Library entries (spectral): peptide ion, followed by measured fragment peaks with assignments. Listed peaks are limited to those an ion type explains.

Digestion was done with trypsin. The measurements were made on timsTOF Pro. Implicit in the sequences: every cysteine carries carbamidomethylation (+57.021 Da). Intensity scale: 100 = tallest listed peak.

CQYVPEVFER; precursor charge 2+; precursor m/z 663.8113
289.09 (rel. 10) [b2]
326.17 (rel. 2) [internal-VPE]
424.16 (rel. 2) [a3]
434.20 (rel. 2) [y3-NH3]
435.13 (rel. 2) [b3-NH3]
451.22 (rel. 2) [y3]
452.16 (rel. 19) [b3]
523.23 (rel. 2) [a4]
534.20 (rel. 2) [b4-NH3]
550.30 (rel. 8) [y4]
551.22 (rel. 3) [b4]
654.80 (rel. 1) [p-H2O++]
679.33 (rel. 2) [y5]
759.36 (rel. 5) [y6-NH3]
776.39 (rel. 100) [y6]
875.46 (rel. 17) [y7]
1038.52 (rel. 28) [y8]
1148.57 (rel. 2) [y9-H2O]
P(correct): 99%